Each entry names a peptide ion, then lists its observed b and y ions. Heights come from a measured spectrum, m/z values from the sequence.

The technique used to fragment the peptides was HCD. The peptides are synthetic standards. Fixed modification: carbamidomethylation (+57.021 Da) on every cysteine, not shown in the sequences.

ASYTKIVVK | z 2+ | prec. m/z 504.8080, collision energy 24
425.773(100) [y7++] 469.289(75) [y8++] 687.476(52) [y6] 147.113(46) [y1] 850.540(43) [y7] 862.503(42) [b8]
763.435(32) [b7] 159.076(21) [b2] 586.429(20) [y5] 246.181(18) [y2] 458.334(14) [y4] 423.187(12) [b4]
664.366(9) [b6] 345.250(7) [y3] 322.140(4) [b3] 937.572(4) [y8] 551.282(3) [b5] 344.242(2) [y6++]
431.755(2) [b8++]

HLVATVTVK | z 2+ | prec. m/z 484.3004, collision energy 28
251.150(100) [b2] 717.451(98) [y7] 830.535(36) [y8] 147.113(29) [y1] 618.382(24) [y6] 246.181(16) [y2]
347.229(15) [y3] 722.420(15) [b7] 350.219(14) [b3] 621.372(11) [b6] 522.303(8) [b5] 421.256(6) [b4]
547.345(6) [y5] 361.713(5) [b7++] 446.297(4) [y4] 821.488(3) [b8]

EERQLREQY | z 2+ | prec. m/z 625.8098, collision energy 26
561.289(100) [y8++] 496.767(30) [y7++] 535.273(17) [b8++] 471.244(13) [b7++] 406.722(6) [b6++] 182.081(5) [y1]
415.194(5) [b3] 836.426(4) [y6] 595.283(3) [y4] 656.336(3) [b5] 708.367(3) [y5] 310.140(2) [y2]
439.182(1) [y3]

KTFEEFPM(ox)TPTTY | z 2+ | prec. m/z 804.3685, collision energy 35
782.372(100) [b6] 283.129(93) [y2] 481.229(75) [y4] 182.081(61) [y1] 1127.508(34) [b9] 635.304(30) [b5]
826.365(21) [y7] 582.277(18) [y5] 1026.460(18) [b8] 230.150(14) [b2] 506.261(14) [b4] 564.258(14) [b9++]
384.177(13) [y3] 879.425(11) [b7] 440.216(10) [b7++] 377.218(7) [b3] 513.734(5) [b8++]

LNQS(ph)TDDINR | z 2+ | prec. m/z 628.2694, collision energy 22
514.706(100) [y8++] 571.727(69) [y9++] 900.346(55) [y7] 228.134(43) [b2] 289.162(36) [y2] 632.300(36) [y5]
733.348(30) [y6] 356.193(21) [b3] 517.273(20) [y4] 1028.404(20) [y8] 402.246(17) [y3] 175.119(14) [y1]
854.293(9) [b7] 739.266(8) [b6] 967.377(6) [b8]

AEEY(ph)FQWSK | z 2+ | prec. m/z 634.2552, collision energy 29
1067.423(100) [y7] 201.087(80) [b2] 420.224(66) [y3] 234.145(62) [y2] 938.381(59) [y6] 147.113(44) [y1]
695.351(40) [y5] 548.283(17) [y4] 330.130(13) [b3]

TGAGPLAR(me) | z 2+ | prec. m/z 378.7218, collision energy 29
527.330(100) [y5] 159.076(88) [b2] 598.367(56) [y6] 470.309(53) [y4] 235.658(47) [y4++] 655.389(42) [y7]
189.135(20) [y1] 264.169(18) [y5++] 373.256(18) [y3] 230.114(16) [b3] 260.172(11) [y2] 287.135(4) [b4]